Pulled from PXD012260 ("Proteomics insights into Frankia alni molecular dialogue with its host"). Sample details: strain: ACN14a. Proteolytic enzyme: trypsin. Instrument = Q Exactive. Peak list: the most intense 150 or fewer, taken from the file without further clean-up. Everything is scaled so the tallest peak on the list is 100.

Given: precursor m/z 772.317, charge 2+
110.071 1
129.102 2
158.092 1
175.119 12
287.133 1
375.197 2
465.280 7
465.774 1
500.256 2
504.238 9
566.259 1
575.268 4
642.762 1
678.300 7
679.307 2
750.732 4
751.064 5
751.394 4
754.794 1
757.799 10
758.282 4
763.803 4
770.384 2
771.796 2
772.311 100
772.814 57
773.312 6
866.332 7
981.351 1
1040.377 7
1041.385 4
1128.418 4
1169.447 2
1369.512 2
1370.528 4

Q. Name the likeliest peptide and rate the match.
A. MQRFDC[+57.0215]SDEAER (confident, 99%)

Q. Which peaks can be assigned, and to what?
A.
| m/z | ion |
|---|---|
| 158.092 | y1-17 |
| 175.119 | y1 |
| 287.133 | y2-17 |
| 375.197 | y3 |
| 504.238 | y4 |
| 642.762 | y10(2+) |
| 678.300 | b5 |
| 679.307 | b5 iso1 |
| 763.803 | precursor-17(2+) |
| 772.311 | precursor(2+) |
| 772.814 | precursor(2+) iso1 |
| 773.312 | precursor(2+) iso2 |
| 866.332 | y7 |
| 981.351 | y8 |
| 1040.377 | b8 |
| 1041.385 | b8 iso1 |
| 1128.418 | y9 |
| 1169.447 | b9 |
| 1369.512 | b11 |

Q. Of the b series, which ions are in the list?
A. b5, b8, b9 and b11.

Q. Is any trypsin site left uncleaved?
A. n = 1; after R3.

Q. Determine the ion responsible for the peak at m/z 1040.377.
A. The peak at m/z 1040.377 is b8: the first 8 residues (MQRFDCSD), charge 1+.